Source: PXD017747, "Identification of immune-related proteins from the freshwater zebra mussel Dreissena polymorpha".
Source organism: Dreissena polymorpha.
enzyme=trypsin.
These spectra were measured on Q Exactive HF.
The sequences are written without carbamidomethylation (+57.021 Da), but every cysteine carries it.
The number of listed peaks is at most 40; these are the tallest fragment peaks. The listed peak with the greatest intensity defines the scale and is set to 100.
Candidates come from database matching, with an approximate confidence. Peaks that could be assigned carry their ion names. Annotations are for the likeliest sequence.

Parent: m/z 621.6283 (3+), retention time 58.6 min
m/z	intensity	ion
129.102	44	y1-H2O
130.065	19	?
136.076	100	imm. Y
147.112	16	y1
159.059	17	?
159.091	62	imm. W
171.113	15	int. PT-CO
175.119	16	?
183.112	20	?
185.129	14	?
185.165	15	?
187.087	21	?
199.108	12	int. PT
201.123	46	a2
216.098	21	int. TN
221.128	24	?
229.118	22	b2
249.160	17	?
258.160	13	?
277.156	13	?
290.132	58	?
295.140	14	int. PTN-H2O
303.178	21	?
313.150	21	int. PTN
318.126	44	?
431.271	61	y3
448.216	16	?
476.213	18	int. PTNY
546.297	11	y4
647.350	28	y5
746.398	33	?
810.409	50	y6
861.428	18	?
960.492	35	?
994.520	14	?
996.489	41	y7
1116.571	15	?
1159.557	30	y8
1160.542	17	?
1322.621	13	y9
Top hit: IDPTNYYWYTDQRK (0.99)
Mods: none | Chemical formula: C86H119N21O26 | Monoisotopic mass: 1861.8635 Da | Precursor error: -0.2 ppm | Bond coverage: 9 of 13 | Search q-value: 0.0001 | Protein match: Asparagine--tRNA ligase, cytoplasmic (DPMN_115453, A0A9D4QSH3) | Measured neutral mass: 1861.863 Da | Order taken from the database: I1-D2, P3-N5, Q12-R13